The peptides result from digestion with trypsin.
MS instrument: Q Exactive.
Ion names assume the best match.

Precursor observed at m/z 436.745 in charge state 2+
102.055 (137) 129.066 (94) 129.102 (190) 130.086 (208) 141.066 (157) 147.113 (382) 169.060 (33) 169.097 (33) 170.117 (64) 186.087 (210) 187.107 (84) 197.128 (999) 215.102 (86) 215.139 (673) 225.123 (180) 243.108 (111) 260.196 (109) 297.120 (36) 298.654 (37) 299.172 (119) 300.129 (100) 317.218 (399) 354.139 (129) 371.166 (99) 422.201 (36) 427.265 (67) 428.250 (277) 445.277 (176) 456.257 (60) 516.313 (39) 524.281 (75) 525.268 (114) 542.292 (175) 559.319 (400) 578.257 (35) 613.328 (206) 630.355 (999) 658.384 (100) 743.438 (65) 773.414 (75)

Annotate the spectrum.
* 147.113 = y_1
* 260.196 = y_2
* 317.218 = y_3
* 445.277 = y_4
* 559.319 = y_5
* 630.355 = y_6
* 743.438 = y_7
* 129.102 = y_1-H2O
* 130.086 = y_1-NH3
* 427.265 = y_4-H2O
* 428.250 = y_4-NH3
* 542.292 = y_5-NH3
* 613.328 = y_6-NH3
* 225.123 = b_2-H2O
* 102.055 = a_1
* 215.139 = a_2
* 186.087 = internal AN
* 243.108 = internal NQ
* 299.172 = internal LAN
* 300.129 = internal NQG
* 371.166 = internal ANQG

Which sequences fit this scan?
ELANQGLK, probability 99%

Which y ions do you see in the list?
y1, y2, y3, y4, y5, y6 and y7.

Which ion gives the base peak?
Assignment for m/z 630.355: y_6, i.e. the last 6 residues (ANQGLK), charge 1+.

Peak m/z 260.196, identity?
The peak at m/z 260.196 is y_2: the last 2 residues (LK), charge 1+.

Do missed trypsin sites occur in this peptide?
The peptide contains none.